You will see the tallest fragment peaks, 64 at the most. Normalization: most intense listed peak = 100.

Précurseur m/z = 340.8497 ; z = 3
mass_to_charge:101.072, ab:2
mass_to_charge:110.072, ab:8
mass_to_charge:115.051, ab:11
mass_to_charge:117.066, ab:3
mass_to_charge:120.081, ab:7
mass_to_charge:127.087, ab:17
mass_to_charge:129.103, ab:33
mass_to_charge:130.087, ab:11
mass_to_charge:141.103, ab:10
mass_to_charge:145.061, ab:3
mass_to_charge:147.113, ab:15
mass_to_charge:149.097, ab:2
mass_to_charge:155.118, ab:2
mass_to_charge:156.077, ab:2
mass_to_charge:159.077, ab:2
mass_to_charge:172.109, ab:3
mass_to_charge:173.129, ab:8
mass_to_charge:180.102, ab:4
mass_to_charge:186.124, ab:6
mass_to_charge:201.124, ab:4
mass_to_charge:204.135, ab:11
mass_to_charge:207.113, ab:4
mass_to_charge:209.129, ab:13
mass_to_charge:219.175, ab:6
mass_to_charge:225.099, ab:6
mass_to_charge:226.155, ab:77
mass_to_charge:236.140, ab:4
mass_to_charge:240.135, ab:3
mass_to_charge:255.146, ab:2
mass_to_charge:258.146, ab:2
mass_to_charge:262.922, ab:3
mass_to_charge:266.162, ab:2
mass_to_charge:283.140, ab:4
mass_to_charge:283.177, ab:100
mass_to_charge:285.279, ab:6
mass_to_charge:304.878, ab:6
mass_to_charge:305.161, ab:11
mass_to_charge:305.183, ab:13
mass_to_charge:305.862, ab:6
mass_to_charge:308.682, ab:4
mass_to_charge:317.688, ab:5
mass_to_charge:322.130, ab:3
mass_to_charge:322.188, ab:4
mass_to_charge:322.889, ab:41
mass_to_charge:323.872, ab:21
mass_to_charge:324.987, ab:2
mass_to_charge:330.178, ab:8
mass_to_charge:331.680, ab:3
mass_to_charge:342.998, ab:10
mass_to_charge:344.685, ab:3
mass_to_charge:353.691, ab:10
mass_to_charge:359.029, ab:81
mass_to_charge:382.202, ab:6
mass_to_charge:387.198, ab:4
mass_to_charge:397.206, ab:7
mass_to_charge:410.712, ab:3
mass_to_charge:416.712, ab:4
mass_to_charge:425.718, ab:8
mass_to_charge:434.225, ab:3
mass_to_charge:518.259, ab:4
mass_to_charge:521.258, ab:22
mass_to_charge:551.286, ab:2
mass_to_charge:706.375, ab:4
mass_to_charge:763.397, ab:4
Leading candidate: LSGK(gg)SETGK (0.99)
PTMs: a diglycine remnant of ubiquitin on K4; Calculated monoisotopic mass: 1019.5247 Da; Precursor mass error: +2.5 ppm; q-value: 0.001; Species: Homo sapiens; Observed mass: 1019.527 Da; Residues the ladder does not order: L1-S2
Peak annotations: y(1)-H2O (129.103) | y(1)-NH3 (130.087) | y(1) (147.113) | a(2) (173.129) | y(2)-H2O (186.124) | b(2) (201.124) | y(2) (204.135) | b(3)-H2O (240.135) | b(3) (258.146) | y(3) (305.183) | y(6)²⁺ (382.202) | y(7)²⁺ (410.712) | y(4) (434.225) | y(5) (521.258) | y(6) (763.397)

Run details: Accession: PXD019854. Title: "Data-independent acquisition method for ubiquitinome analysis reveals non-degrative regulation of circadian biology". Material from Homo sapiens was analysed. The study develops a data-independent acquisition workflow for antibody-enriched diGly (ubiquitin remnant) peptides and applies it to TNF signaling and the circadian ubiquitinome in human cell lines. Sample details: strain: U2OS; material: cells; treatment: MG132 (proteasome inhibitor); dose: 10 µM; time: 4 h; medium: DMEM with 10% fetal bovine serum; extract: diGly (K-ε-GG) antibody enrichment; fraction: pool P2. Protease: trypsin. Instrument: Q Exactive; fragmentation: HCD.